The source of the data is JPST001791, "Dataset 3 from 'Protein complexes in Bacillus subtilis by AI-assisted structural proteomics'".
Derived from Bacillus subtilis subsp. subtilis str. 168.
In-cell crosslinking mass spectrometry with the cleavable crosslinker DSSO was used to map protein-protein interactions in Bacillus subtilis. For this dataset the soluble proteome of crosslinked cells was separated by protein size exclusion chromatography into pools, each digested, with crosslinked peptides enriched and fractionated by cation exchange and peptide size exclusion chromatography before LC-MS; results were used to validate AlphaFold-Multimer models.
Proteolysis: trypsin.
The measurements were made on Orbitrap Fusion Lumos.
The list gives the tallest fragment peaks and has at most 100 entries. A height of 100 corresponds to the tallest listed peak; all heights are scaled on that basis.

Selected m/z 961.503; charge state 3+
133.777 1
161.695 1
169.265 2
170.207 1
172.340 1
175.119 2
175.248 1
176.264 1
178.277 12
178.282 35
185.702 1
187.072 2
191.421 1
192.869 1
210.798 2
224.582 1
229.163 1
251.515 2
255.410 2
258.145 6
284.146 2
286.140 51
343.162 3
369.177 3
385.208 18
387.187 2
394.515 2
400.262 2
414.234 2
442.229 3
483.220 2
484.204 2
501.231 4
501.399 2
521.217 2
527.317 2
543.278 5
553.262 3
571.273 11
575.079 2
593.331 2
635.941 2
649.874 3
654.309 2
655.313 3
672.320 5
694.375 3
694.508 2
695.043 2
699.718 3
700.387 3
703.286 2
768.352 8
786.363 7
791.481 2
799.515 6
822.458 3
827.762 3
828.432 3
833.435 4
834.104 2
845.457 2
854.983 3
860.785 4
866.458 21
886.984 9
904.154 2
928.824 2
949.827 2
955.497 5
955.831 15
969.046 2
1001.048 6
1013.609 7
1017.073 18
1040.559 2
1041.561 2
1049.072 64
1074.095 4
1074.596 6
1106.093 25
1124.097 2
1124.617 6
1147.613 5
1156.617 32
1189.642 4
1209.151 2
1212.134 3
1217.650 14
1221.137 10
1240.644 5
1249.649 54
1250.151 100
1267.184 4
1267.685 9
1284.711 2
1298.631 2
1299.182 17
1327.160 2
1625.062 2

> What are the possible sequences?
DGIVGETNPNIEM[Oxidation]VVIGDVDLEILRR
Match probability: 0.99
Runners-up: none found

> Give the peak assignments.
{"175.119": "y(1)", "187.072": "int. GE", "258.145": "a(3)", "286.140": "b(3)", "385.208": "b(4)", "387.187": "int. VGET", "400.262": "y(6)++", "414.234": "a(5)", "442.229": "b(5)", "543.278": "a(6)", "553.262": "b(6)-H2O", "571.273": "b(6)", "593.331": "y(10)++", "649.874": "y(11)++", "654.309": "b(7)-H2O", "672.320": "b(7)", "768.352": "b(8)-H2O", "786.363": "b(8)", "799.515": "y(6)", "822.458": "y(14)++", "854.983": "y(15)-CH4SO++", "866.458": "y(23)+++", "886.984": "y(15)++", "904.154": "y(24)+++", "955.497": "precursor-H2O+++", "955.831": "precursor-NH3+++", "1013.609": "y(8)", "1017.073": "y(18)-CH4SO++", "1040.559": "y(18)-NH3++", "1049.072": "y(18)++", "1074.095": "y(19)-CH4SO++", "1074.596": "y(19)-CH4SO++ iso1", "1106.093": "y(19)++", "1124.617": "y(20)-CH4SO++", "1147.613": "y(20)-H2O++", "1156.617": "y(20)++", "1212.134": "y(21)-H2O++", "1217.650": "y(22)-CH4SO++", "1221.137": "y(21)++", "1240.644": "y(22)-H2O++", "1249.649": "y(22)++", "1250.151": "y(22)++ iso1", "1267.184": "y(23)-CH4SO++", "1267.685": "y(23)-CH4SO++ iso1", "1299.182": "y(23)++"}